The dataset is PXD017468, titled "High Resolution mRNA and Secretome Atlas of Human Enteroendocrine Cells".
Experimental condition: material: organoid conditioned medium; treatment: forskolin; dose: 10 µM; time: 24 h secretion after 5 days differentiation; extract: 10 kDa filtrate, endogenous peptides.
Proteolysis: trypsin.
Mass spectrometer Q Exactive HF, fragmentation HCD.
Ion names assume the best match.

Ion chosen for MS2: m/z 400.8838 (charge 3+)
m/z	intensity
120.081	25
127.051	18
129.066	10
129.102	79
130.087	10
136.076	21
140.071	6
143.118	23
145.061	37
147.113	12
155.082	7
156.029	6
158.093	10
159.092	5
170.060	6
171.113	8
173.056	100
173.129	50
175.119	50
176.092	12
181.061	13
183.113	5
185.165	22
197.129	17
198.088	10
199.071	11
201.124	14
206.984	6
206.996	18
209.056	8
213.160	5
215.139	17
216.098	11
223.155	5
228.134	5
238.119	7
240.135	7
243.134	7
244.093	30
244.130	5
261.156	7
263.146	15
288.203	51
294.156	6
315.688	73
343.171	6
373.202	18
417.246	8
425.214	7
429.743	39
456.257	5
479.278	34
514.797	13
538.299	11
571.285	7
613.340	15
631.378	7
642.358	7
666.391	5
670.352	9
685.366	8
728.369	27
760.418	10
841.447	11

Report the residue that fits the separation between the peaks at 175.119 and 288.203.
A gap of 113.084 fits leucine or isoleucine (L/I), residue mass 113.084.

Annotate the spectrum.
175.119 y1; 288.203 y2; 417.246 y3; 315.688 y5^2; 373.202 y6^2; 429.743 y7^2; 479.278 y8^2; 514.797 y9^2; 173.056 b2; 244.093 b3; 158.093 y1-17; 613.340 y5-17; 728.369 y6-17; 841.447 y7-17; 145.061 a2; 216.098 a3; 129.066 internal GA; 143.118 internal AV-28; 171.113 internal AV; 185.165 internal VL-28; 213.160 internal VL; 215.139 internal EL-28; 228.134 internal GAV; 243.134 internal EL; 343.171 internal GRE; 456.257 internal GREL

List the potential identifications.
{"DGAVLDGRELR": "secure, 99%"}